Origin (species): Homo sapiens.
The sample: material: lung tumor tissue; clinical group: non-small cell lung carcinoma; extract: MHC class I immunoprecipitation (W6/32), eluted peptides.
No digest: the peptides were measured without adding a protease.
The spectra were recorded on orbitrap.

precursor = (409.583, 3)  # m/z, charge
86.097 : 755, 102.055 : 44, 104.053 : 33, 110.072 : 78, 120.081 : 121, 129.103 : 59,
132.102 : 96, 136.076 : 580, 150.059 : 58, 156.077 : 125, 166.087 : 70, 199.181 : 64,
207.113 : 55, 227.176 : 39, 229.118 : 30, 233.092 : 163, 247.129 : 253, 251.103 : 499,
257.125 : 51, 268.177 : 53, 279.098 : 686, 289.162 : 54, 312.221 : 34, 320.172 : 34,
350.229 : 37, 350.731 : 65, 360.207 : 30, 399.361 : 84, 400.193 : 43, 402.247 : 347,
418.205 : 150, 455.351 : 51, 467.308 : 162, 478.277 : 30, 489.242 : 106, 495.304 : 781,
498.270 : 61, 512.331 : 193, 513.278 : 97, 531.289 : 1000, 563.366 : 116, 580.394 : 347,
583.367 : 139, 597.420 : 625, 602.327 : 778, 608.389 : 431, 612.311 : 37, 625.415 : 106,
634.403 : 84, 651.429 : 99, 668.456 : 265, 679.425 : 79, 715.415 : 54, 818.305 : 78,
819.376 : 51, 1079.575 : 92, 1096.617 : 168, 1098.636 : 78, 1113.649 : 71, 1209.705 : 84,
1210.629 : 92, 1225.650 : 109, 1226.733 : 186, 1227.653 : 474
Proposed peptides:
* KRLNLAENRL	99%
Modifications: none | Elemental formula: C52H95N19O15 | Theoretical neutral mass: 1225.7255 Da | Explained intensity: 48% | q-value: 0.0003 | Residues the ladder does not order: R2-N4, N8-R9
Explained peaks: 86.097 imm(L/I), 102.055 imm(E), 132.102 y1, 268.177 b2-NH3, 400.193 internal ENR, 402.247 y3, 495.304 b4-NH3, 512.331 b4, 513.278 y4-H2O, 531.289 y4, 597.420 a5, 602.327 y5, 608.389 b5-NH3, 625.415 b5, 679.425 b6-NH3, 715.415 y6, 1098.636 y9, 1226.733 prec